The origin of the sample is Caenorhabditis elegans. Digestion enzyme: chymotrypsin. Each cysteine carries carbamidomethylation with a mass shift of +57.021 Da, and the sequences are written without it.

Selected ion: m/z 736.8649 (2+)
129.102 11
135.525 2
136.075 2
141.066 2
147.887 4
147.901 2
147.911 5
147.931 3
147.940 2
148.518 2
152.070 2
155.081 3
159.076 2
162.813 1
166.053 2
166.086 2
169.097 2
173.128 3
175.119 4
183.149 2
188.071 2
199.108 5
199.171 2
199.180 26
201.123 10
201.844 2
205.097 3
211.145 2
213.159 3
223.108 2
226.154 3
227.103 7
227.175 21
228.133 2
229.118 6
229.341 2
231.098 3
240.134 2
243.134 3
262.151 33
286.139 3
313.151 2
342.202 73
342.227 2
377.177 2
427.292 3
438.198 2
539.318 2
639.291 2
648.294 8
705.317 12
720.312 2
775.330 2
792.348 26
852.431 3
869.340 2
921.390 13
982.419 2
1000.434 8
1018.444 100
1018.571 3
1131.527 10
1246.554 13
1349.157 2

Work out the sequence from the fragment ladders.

Precursor: m/z 736.8649; charge: 2+; neutral mass: 1471.715 Da.

y ladder as read from the C-terminus, with water plus a proton (19.018) as the base:
y1 175.119: +156.101 = R
y2 262.151: +87.032 = S
y3 377.177: +115.026 = D
y 648.294: +271.117 = maybe D + R; order not shown
y 705.317: +57.023 = G
y 792.348: +87.031 = S
y 921.390: +129.042 = E
y 1018.444: +97.054 = P
y 1131.527: +113.083 = L/I
y 1246.554: +115.027 = D
Gap from the last y ion to MH+: 226.17 = maybe L/I + L/I

b series, reading in from the N-terminus, initial value a proton (1.007):
b2 227.175: +226.168 = maybe L/I + L/I
b3 342.202: +115.027 = D

Reading, N- to C-terminus: (226.168 Da)DLPESG(271.117 Da)DSR (unresolved stretches are given as masses). I and L are not distinguished.

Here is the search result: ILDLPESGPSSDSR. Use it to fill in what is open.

- IL: calculated 226.168, observed 226.168
- PSS: calculated 271.117, observed 271.117
Peptide mass: 1471.715 Da (calculated).

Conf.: 0.99
Marked peaks:
* 155.081 = internal GP
* 175.119 = y1
* 183.149 = internal LP-CO
* 199.108 = internal PE-CO
* 199.180 = a2
* 201.123 = internal LD-CO
* 211.145 = internal LP
* 227.103 = internal PE
* 227.175 = b2
* 229.118 = internal LD
* 262.151 = y2
* 342.202 = b3
* 377.177 = y3
* 648.294 = y6
* 705.317 = y7
* 792.348 = y8
* 921.390 = y9
* 1000.434 = y10-H2O
* 1018.444 = y10
* 1131.527 = y11
* 1246.554 = y12